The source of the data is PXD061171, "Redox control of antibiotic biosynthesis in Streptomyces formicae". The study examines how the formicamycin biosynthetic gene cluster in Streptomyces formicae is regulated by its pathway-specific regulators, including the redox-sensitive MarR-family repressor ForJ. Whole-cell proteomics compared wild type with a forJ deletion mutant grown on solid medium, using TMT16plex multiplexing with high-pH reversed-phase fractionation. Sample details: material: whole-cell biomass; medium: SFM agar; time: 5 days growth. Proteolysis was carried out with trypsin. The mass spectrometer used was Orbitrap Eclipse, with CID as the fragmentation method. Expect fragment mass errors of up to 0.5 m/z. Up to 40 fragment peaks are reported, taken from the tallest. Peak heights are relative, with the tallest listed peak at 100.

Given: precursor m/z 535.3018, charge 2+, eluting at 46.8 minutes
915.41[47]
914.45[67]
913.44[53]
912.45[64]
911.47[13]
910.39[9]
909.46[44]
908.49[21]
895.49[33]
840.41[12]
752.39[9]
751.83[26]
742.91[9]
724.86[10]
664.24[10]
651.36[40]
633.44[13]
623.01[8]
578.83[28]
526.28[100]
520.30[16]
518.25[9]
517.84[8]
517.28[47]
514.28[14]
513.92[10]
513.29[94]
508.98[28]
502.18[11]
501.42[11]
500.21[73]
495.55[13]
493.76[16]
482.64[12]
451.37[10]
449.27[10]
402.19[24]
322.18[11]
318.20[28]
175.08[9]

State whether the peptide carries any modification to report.
Yes, the peptide bears a TMTpro tag on the N-terminus.

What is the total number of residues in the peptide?
It has 7 residues.

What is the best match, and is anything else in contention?
[+304.2071]-TGSTPFR
Match probability: 99%

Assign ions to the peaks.
526.28 (precursor-H2O^2) | 651.36 (b4) | 895.49 (b6) | 402.19 (y3-NH3) | 520.30 (y4) | 633.44 (b4-H2O) | 322.18 (y2) | 664.24 (y6) | 175.08 (y1)

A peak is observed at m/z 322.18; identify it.
m/z 322.18 is assigned as y2, that is, the last 2 residues (FR), charge 1+.

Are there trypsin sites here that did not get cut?
No, none.

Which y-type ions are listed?
y1, y2, y4 and y6.